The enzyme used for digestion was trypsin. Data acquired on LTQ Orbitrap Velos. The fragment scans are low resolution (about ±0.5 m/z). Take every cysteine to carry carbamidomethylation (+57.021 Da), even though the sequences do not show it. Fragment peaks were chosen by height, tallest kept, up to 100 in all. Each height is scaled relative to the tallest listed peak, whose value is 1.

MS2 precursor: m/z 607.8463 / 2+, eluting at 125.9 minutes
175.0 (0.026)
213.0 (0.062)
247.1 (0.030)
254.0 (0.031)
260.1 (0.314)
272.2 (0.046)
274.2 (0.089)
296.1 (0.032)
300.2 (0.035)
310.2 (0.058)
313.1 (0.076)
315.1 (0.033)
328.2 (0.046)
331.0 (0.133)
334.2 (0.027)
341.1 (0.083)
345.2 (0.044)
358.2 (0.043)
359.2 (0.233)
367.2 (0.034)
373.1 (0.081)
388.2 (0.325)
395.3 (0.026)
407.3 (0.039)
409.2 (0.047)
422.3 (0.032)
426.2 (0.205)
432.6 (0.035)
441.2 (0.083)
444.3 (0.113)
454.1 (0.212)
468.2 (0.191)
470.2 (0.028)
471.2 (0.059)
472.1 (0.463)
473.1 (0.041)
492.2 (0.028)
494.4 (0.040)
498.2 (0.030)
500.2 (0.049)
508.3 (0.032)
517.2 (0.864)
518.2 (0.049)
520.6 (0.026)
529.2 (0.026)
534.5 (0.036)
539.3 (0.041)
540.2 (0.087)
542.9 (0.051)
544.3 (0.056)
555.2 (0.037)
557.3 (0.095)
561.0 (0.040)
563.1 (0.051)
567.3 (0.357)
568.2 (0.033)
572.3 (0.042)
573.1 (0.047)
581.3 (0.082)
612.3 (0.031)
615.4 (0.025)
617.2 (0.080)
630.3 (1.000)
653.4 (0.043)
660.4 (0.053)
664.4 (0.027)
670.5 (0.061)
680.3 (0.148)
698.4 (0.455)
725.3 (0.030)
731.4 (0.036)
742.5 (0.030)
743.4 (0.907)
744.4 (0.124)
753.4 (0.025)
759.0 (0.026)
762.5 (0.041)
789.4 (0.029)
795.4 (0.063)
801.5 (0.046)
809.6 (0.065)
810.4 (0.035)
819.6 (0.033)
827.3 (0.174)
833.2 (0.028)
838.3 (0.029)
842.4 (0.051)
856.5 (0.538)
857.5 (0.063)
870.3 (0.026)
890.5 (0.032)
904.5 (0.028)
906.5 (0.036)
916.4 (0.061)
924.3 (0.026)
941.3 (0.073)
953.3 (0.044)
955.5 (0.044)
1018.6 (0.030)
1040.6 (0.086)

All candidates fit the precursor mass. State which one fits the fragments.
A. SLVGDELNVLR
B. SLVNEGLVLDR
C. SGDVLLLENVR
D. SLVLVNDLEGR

C fits best.

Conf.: 0.99
Identified fragments:
630.3 → y(5)
743.4 → y(6)
517.2 → y(4)
856.5 → y(7)
472.1 → b(5)
698.4 → b(7)
567.3 → b(6)-H2O
388.2 → y(3)
260.1 → b(3)
359.2 → b(4)
454.1 → b(5)-H2O
827.3 → b(8)
680.3 → b(7)-H2O
331.0 → a(4)
744.4 → y(6) M+1
557.3 → a(6)
274.2 → y(2)
1040.6 → b(10)
341.1 → b(4)-H2O
857.5 → y(7) M+1
518.2 → y(4) M+1
955.5 → y(8)
473.1 → b(5) M+1
568.2 → b(6)-H2O M+1
612.3 → y(5)-H2O
175.0 → y(1)